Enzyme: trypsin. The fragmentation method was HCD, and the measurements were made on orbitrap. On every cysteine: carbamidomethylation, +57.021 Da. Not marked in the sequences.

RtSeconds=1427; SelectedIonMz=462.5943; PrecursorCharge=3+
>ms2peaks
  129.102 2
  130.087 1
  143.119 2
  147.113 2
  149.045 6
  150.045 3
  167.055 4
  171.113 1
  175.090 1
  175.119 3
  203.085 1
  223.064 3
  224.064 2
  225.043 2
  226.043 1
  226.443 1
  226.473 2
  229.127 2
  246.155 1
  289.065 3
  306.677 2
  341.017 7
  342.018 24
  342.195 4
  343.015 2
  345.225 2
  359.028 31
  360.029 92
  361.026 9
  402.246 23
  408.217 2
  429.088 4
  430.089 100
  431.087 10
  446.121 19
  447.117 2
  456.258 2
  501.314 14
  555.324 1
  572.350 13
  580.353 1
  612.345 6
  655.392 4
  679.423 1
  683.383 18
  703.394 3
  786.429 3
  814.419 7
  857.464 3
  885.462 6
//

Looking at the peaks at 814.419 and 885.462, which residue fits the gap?
The match is alanine (A): gap 71.043, residue mass 71.037.

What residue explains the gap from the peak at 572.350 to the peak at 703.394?
Gap of 131.044 observed, consistent with residue mass 131.040 for methionine (M).

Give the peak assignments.
y1 +R = 175.119, y2 +A = 246.155, y3 +V = 345.225, y4 +G = 402.246, y5 +V = 501.314, y6 +A = 572.350, y7 +M = 703.394, b4 = 456.258, b5 +V = 555.324, b6 +G = 612.345, b6^2 = 306.677, b7 +A = 683.383, b7^2 = 342.195, b8 +M = 814.419, b9 +A = 885.462, y2-17 = 229.127, a7 = 655.392, a8 = 786.429, a9 = 857.464

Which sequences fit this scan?
1) TRPTVGAMAVGVAR	near certain

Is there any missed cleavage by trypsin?
Zero.

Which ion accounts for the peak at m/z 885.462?
The ion b9 gives the peak at m/z 885.462; it corresponds to the first 9 residues (TRPTVGAMA), charge 1+.